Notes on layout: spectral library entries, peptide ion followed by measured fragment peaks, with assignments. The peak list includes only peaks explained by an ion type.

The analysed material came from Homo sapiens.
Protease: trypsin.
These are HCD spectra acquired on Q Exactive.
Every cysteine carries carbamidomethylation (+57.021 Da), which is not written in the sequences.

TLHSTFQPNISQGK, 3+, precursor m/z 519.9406
120.081 651 imm. F
129.103 278 y1-H2O+
130.087 101 y1-NH3+
147.113 178 y1+
187.145 90 a2+
204.135 195 y2+
212.104 320 int. PN
315.167 79 y3-NH3+
325.188 109 int. PNI
332.194 103 y3+
335.172 149 b6-H2O++
352.199 258 b3+
363.694 138 y7-NH3++
372.207 405 y7++
399.202 82 b7-H2O++
419.226 573 y4+
439.232 109 b4+
522.269 327 b5-H2O+
532.311 314 y5+
540.279 256 b5+
629.326 79 y6-NH3+
646.354 276 y6+
669.338 248 b6-H2O+
687.348 222 b6+
726.381 132 y7-NH3+
743.407 999 y7+
815.407 182 b7+
Estimated confidence: firm, 99%

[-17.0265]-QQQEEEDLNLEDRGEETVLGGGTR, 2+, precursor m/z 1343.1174
175.120 95 y1+
276.167 35 y2+
368.158 45 b3+
390.211 29 y4+
430.205 49 y5-NH3+
447.233 89 y5+
497.200 63 b4+
560.317 70 y6+
616.325 485 y12++
626.244 91 b5+
673.838 133 y13++
755.286 35 b6+
760.433 135 y8+
851.929 41 y16++
870.312 59 b7+
889.476 106 y9+
908.466 999 y17++
957.475 46 y18-NH3++
965.980 136 y18++
983.397 31 b8+
1030.500 105 y19++
1075.541 89 y11+
1095.021 91 y20++
1210.527 62 b10+
1214.620 32 y12-NH3+
1231.643 156 y12+
1329.642 29 y13-NH3+
1334.116 186 parent-H2O++
1334.614 468 parent-NH3++
1346.680 44 y13+
1458.690 33 y14-NH3+
1610.692 36 b13+
1796.756 44 b15+
1925.803 43 b16+
Estimated confidence: firm, 99%

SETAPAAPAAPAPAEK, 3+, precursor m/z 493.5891
129.103 191 y1-H2O+
130.087 59 y1-NH3+
141.103 388 int. AP-CO
147.113 110 y1+
169.098 762 int. AP
189.088 277 a2+
217.083 268 b2+
240.135 704 int. APA
258.146 91 y5++
276.156 73 y2+
298.141 167 int. PAE
300.120 147 b3-H2O+
306.672 232 y6++
311.173 101 int. APAA
318.130 104 b3+
337.188 91 int. PAAP
369.178 66 int. APAE
371.158 146 b4-H2O+
389.168 86 b4+
408.226 176 int. PAAPA
426.236 296 y9++
444.247 784 y4+
466.231 92 int. PAPAE
479.263 74 int. PAAPAA
515.284 135 y5+
539.249 98 b6-H2O+
557.258 93 b6+
610.286 232 b7-H2O+
612.337 999 y6+
628.296 213 b7+
683.374 324 y7+
754.411 221 y8+
851.464 374 y9+
Estimated confidence: firm, 98%